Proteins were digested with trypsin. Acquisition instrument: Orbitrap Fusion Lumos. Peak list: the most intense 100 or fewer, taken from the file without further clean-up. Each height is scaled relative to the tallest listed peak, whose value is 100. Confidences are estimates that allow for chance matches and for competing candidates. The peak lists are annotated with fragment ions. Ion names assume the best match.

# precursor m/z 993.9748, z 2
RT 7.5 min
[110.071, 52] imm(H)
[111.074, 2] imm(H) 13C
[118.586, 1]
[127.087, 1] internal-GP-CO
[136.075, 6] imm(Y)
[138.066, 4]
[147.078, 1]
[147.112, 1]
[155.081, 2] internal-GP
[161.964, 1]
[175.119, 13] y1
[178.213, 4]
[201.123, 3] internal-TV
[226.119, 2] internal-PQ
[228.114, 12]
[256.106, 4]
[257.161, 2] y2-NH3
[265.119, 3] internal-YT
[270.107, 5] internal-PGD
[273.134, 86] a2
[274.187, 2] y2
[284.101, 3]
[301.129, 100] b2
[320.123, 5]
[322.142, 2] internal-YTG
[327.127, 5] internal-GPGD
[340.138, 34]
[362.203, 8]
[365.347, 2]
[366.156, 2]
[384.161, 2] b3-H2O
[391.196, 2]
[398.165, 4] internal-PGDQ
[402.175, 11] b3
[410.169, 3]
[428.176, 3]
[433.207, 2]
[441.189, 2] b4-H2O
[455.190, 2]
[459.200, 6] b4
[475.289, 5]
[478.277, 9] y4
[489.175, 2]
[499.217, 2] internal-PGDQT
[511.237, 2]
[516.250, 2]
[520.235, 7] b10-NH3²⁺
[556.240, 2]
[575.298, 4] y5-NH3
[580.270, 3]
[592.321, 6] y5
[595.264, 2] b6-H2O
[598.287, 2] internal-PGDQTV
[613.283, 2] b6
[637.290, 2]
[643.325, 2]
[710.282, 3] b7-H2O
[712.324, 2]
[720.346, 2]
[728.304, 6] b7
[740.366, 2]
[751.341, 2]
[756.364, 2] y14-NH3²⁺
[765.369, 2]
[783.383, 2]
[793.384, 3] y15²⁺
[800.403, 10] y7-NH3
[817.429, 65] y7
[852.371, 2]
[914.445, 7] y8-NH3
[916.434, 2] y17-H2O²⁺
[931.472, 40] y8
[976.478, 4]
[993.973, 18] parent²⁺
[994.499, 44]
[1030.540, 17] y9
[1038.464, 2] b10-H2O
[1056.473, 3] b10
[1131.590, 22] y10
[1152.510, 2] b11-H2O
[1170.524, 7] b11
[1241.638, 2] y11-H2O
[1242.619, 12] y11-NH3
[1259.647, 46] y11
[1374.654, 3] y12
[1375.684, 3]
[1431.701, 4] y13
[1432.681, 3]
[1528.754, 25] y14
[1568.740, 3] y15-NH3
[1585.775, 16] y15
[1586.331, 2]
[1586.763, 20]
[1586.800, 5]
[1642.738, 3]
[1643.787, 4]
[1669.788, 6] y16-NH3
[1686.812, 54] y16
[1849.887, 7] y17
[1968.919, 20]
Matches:
1) HYTGPGDQTVNPQNGFVR | 99%
Modified residues: none
Formula: C86H127N27O28
Precursor neutral mass: 1985.935 Da
Residues the ladder does not order: P12-Q13, G15-F16